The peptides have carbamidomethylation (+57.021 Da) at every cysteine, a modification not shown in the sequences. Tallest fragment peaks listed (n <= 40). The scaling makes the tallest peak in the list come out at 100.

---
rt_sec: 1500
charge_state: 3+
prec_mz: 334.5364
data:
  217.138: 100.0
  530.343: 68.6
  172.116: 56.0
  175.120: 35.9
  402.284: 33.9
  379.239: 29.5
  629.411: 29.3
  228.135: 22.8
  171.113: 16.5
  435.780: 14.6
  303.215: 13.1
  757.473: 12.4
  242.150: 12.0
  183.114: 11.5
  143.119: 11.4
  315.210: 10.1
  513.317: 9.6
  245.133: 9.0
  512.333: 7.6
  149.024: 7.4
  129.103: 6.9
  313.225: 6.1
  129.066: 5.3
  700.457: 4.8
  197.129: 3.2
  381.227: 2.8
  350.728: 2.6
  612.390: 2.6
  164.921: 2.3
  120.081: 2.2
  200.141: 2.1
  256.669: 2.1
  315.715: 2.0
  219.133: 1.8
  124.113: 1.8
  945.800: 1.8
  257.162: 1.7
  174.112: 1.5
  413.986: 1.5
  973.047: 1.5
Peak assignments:
217.138 → a2
530.343 → y4
175.120 → y1
402.284 → y3
379.239 → y7++
629.411 → y5
228.135 → internal VQ
171.113 → internal LG
435.780 → y8++
303.215 → y2
757.473 → y7
242.150 → internal LGA
143.119 → internal LG-CO
315.210 → y5++
513.317 → y4-NH3
245.133 → b2
512.333 → y4-H2O
129.066 → internal GA
350.728 → y6++
612.390 → y5-NH3
200.141 → internal VQ-CO
257.162 → y4-NH3++
ID: MLGAVQVKR
Estimated probability: 99%
Chemical formula: C43H80N14O11S
Calculated monoisotopic mass: 1000.5852 Da
Error: +2.2 ppm
Species: Homo sapiens
Measured neutral mass: 1000.587 Da
Residues the ladder does not order: none

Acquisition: Source organism: Homo sapiens. Proteins were digested with trypsin. Ions fragmented via HCD.